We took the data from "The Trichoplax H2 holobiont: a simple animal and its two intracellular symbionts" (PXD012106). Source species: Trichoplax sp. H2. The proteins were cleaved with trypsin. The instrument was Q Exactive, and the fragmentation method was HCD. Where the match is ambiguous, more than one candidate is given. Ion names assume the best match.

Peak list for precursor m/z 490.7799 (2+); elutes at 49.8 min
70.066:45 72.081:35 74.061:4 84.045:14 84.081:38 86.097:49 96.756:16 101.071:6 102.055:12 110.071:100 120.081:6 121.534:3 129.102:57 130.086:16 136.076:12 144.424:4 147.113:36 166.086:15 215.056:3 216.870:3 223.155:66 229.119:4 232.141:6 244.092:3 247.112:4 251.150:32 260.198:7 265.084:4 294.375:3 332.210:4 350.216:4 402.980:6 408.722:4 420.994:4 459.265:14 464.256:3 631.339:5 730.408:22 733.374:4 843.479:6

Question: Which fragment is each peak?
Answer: 72.08: V immonium, 84.05: E-H2O immonium, 84.08: K-NH3 immonium, 86.10: L/I immonium, 101.07: Q immonium, 102.06: E immonium, 110.07: H immonium, 129.10: y1-H2O, 130.09: y1-NH3, 147.11: y1, 223.16: a2, 244.09: int. NE, 251.15: b2, 260.20: y2, 332.21: b3-H2O, 350.22: b3, 408.72: b7-H2O 2+, 464.26: b4, 631.34: y5, 730.41: y6, 843.48: y7

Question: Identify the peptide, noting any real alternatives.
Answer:
1. HIVNEQLK (prob. 99%)

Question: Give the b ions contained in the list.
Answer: b2, b3 and b4.

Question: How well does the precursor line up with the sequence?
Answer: Theoretical m/z = 490.7798, thus error = +0.2 ppm.

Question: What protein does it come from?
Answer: Enhancer of mRNA-decapping protein 4 WD40 repeat region domain-containing protein (TRIADDRAFT_59925, B3S6T8, Trichoplax adhaerens), residues 965 to 972.